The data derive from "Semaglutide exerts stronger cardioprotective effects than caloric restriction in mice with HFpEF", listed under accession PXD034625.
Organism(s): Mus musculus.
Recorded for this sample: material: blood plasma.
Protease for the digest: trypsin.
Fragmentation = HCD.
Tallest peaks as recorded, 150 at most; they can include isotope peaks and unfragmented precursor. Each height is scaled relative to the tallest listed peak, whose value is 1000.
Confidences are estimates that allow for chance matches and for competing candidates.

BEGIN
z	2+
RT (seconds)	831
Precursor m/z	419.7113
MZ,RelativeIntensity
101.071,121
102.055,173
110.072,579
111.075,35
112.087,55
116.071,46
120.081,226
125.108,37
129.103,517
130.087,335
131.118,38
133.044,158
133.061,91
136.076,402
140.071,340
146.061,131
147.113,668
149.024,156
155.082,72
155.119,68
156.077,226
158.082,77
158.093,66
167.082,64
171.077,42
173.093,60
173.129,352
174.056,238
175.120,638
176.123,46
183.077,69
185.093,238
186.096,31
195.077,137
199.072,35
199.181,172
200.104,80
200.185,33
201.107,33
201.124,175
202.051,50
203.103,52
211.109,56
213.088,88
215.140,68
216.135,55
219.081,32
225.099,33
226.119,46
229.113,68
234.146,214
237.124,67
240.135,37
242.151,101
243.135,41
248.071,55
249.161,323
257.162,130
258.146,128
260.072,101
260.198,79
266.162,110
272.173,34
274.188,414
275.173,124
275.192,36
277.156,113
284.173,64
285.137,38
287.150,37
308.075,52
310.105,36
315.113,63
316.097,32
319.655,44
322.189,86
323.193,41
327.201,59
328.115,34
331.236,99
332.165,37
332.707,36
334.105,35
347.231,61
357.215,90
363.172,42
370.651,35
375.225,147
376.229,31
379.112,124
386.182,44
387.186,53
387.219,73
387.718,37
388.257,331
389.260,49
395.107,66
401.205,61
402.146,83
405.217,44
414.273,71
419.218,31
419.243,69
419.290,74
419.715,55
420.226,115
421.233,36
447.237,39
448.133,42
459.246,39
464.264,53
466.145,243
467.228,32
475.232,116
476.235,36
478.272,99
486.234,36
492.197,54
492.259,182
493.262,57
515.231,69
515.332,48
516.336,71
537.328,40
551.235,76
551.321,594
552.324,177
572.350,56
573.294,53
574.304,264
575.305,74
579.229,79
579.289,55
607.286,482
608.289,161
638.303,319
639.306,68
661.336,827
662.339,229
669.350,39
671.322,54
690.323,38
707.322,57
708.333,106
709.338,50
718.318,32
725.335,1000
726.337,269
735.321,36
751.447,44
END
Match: LSC(+57.02)M(+15.99)AIK (confidence 0.90); LSC(+57.02)M(+15.99)LAK (confidence 0.10)
More than one peptide fits the precursor and some of the fragments.
Modified residues: carbamidomethylation on C3 and oxidation on M4; Chemical formula: C34H63N9O11S2; Monoisotopic mass: 837.4088 Da; Error: -1.0 ppm; Explained intensity: 35%; Bond coverage: 6 of 6; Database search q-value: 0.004; Protein: Biotinidase (Btd, Q8CIF4)
Assignments (best match): 129.10 (y1-H2O) | 130.09 (y1-NH3) | 133.04 (Imm-C(cam)) | 147.11 (y1) | 173.13 (a2) | 201.12 (b2) | 260.20 (y2) | 319.66 (y5²⁺) | 331.24 (y3) | 332.17 (internal-M(+15.99)AI) | 363.17 (y6²⁺) | 379.11 (internal-C(+57.02)M(+15.99)A) | 395.11 (internal-SC(+57.02)M(+15.99)) | 414.27 (y4-CH4SO) | 419.72 (p²⁺) | 466.15 (internal-SC(+57.02)M(+15.99)A) | 478.27 (y4) | 492.20 (internal-C(+57.02)M(+15.99)AI) | 515.23 (b5-CH4SO) | 551.24 (a5) | 574.30 (y5-CH4SO) | 575.31 (y5-CH4SO iso1) | 579.23 (b5) | 638.30 (y5) | 639.31 (y5 iso1) | 661.34 (y6-CH4SO) | 662.34 (y6-CH4SO iso1) | 707.32 (y6-H2O) | 725.34 (y6) | 726.34 (y6 iso1)